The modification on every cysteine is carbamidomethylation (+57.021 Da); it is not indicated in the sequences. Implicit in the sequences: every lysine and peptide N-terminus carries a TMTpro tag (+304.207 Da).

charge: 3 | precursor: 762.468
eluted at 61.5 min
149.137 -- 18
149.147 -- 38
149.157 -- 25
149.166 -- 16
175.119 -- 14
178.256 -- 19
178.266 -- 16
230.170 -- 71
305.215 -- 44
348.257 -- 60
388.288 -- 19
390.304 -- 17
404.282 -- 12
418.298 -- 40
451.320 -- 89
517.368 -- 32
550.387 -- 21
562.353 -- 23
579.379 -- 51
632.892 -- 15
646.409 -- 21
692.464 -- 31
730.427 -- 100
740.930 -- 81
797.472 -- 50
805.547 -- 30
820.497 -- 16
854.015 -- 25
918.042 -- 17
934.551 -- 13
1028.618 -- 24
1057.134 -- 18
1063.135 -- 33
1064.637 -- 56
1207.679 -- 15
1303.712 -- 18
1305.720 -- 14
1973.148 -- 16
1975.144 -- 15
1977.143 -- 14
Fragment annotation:
y1 +K	451.320
y2 +Q	579.379
y3 +I	692.464
y4 +L	805.547
y8	1207.679
y9(2+) +K	820.497
y11(2+) +VE	934.551
b1 +L	418.298
b2 +V	517.368
b3 +E	646.409
b6(2+) +KGE	632.892
b8(2+) +TD	740.930
b9(2+) +L	797.472
b10(2+) +I	854.015
b11(2+) +Q	918.042
y2-NH3	562.353
a1	390.304
intact tag	305.215
Putative peptide: LVEKGETDLIQK
Probability correct: 99%
Theoretical neutral mass: 2284.3824 Da; Matched intensity: 49%; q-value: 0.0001; Protein match: Leucine-rich PPR motif-containing protein, mitochondrial (Lrpprc, Q6PB66); Position in protein: 864-875; Residues whose order the peaks leave open: G5-E6, T7-D8

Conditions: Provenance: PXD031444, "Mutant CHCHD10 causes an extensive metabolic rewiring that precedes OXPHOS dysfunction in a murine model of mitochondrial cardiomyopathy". The sample under study is from Mus musculus. Experimental condition: material: heart. Digestion: trypsin. Instrument: Orbitrap Fusion Lumos, HCD.